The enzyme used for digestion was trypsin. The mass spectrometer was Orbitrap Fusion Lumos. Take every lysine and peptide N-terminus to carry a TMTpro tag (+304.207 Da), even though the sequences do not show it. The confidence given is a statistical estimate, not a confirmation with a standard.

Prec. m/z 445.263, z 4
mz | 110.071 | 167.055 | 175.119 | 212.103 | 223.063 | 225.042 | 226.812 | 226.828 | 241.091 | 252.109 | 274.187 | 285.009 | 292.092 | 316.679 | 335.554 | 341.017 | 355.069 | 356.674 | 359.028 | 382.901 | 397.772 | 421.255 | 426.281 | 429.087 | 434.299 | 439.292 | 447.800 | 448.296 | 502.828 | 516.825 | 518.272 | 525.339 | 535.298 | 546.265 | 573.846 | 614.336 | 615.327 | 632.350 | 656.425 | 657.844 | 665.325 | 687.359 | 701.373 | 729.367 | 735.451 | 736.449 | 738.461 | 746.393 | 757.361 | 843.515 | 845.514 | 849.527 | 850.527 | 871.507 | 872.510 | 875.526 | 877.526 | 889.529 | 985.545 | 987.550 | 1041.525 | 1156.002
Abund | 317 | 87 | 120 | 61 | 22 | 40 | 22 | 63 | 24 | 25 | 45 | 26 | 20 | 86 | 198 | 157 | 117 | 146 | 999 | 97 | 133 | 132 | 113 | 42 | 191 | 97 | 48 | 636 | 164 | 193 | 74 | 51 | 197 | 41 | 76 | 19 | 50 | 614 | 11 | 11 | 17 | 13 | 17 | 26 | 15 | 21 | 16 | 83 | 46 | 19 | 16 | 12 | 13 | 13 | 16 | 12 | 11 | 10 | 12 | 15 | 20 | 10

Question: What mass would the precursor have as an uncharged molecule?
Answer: Subtract 1.00728 from the m/z and multiply the result by 4: 1777.023 Da.

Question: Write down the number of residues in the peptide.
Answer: 10 residues.

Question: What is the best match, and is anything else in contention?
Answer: KGTHNPNFVR
Certainty: very strong

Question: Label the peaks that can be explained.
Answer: immonium H at 110.071 | y1 at 175.119 | internal NP at 212.103 | internal HN at 252.109 | y2 at 274.187 | y5(2+) at 316.679 | b5(3+) at 382.901 | b2(2+) at 397.772 | y3 at 421.255 | b3-18(2+) at 439.292 | b3(2+) at 448.296 | b4(2+) at 516.825 | y4-17 at 518.272 | y4 at 535.298 | b5(2+) at 573.846 | y5-17 at 615.327 | y5 at 632.350 | y6-17 at 729.367 | y6 at 746.393 | y9 at 1041.525